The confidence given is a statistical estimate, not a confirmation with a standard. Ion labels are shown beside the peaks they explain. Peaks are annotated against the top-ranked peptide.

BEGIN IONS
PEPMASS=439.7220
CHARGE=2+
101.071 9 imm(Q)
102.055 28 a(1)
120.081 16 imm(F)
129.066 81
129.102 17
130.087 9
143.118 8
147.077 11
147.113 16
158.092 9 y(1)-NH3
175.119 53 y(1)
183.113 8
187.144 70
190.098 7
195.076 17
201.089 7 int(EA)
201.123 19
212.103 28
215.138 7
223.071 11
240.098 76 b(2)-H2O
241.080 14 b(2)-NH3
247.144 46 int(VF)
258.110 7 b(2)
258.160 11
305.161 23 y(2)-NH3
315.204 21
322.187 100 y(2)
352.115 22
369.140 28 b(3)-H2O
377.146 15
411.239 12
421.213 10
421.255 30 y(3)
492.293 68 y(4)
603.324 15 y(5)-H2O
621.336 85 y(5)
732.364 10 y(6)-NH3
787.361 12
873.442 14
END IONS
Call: EQEAVFR
Confidence: 0.99
Also possible: -
Modified residues: none
Calculated monoisotopic mass: 877.4294 Da
Precursor error: +0.1 ppm
Bonds covered: 5 of 6
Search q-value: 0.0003
From protein: Uncharacterized zinc protease YmfH (ymfH, O31766)
Protein positions: 240-246
Protein's organism: Bacillus subtilis
Measured neutral mass: 877.429 Da

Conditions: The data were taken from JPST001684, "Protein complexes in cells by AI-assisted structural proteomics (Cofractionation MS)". Sample organism: Bacillus subtilis subsp. subtilis str. 168. Recorded for this sample: strain: 168. The proteins were cleaved with trypsin. Spectrometer: Q Exactive.